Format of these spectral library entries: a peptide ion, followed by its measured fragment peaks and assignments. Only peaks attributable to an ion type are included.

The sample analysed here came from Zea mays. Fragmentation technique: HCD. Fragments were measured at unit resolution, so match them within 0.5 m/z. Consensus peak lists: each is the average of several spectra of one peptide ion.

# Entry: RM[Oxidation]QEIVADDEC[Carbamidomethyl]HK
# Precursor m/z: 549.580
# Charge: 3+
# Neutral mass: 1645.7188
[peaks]
561.3 1000 b4+
674.4 907 b5+
874.4 813 y7+
973.5 312 y8+
281.3 303 b4++
688.3 258 y5+
773.5 224 b6+
432.2 203 b3+
675.4 193 b5+ isotope
875.4 163 y7+ isotope
444.3 162 y3+
562.4 152 b4+ isotope
437.8 134 y7++
304.2 132 b2+
147.3 129 y1+
284.2 119 y2+
487.4 115 y8++
266.2 90 y2-H2O+
573.4 89 y4+
//
Probability correct: 99%

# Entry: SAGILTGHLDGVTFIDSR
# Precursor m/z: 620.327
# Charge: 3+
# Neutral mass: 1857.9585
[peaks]
262.2 1000 y2+
1009.6 696 y9+
766.0 579 y14++
738.5 494 y6+
159.1 472 b2+
1122.6 445 y10+
637.4 442 y5+
894.5 424 y8+
216.1 349 b3+
850.9 334 y16++
614.7 297 parent-H2O+++
709.6 261 y13++
490.3 253 y4+
131.6 240 y2++
175.1 240 y1+
561.3 239 b12++
630.6 232 y11++
377.2 197 y3+
199.2 191 b3-NH3+
//
Probability correct: 99%

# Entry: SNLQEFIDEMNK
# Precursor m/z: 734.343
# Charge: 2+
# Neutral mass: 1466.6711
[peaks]
202.1 1000 b2+
1025.5 522 y8+
896.5 474 y7+
636.3 376 y5+
315.2 286 b3+
1136.6 279 y9-NH3+
749.5 273 y6+
521.3 244 y4+
261.2 212 y2+
1026.6 177 y8+ isotope
392.2 177 y3+
1153.6 166 y9+
1007.5 115 y8-H2O+
897.5 111 y7+ isotope
185.1 108 b2-NH3+
1137.6 97 y9-NH3+ isotope
568.5 93 y9-H2O++
637.4 84 y5+ isotope
1266.6 82 y10+
750.4 81 y6+ isotope
298.2 76 b3-NH3+
1154.6 75 y9+ isotope
426.2 74 b4-NH3+
503.3 73 y4-H2O+
244.2 72 y2-NH3+
1135.6 65 y9-H2O+
147.1 62 y1+
174.1 62 a2+
//
Probability correct: 99%